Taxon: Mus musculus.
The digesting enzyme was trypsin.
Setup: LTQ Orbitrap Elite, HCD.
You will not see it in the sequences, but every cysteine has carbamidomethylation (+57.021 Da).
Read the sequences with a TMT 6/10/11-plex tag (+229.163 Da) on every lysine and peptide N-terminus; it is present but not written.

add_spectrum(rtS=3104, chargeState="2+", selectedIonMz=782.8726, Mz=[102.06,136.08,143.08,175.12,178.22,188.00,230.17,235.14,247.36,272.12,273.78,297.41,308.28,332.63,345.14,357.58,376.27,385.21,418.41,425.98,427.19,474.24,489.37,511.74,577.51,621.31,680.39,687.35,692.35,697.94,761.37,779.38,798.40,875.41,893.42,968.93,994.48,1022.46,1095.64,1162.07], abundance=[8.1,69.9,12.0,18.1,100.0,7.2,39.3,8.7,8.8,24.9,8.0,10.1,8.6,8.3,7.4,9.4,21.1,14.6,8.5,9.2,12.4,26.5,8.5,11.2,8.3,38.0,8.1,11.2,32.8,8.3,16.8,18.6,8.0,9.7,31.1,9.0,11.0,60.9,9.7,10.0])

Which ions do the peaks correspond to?
345.14 = y2 | 474.24 = b2 | 621.31 = b3 | 692.35 = b4 | 779.38 = b5 | 893.42 = b6 | 1022.46 = b7 | 761.37 = b5-H2O | 875.41 = b6-H2O | 102.06 = imm E | 136.08 = imm Y | 230.17 = intact tag

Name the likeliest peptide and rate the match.
EDFASNEVVYY
Probability correct: 0.99

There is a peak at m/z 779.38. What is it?
You are looking at b5 at m/z 779.38, which corresponds to the first 5 residues (EDFAS), charge 1+.

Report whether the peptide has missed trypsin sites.
No, none.

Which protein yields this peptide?
Voltage-dependent calcium channel subunit alpha-2/delta-1 (Cacna2d1, O08532), residues 115 to 125.

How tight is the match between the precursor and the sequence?
That is an error of +0.7 ppm, since the calculated m/z is 782.8721.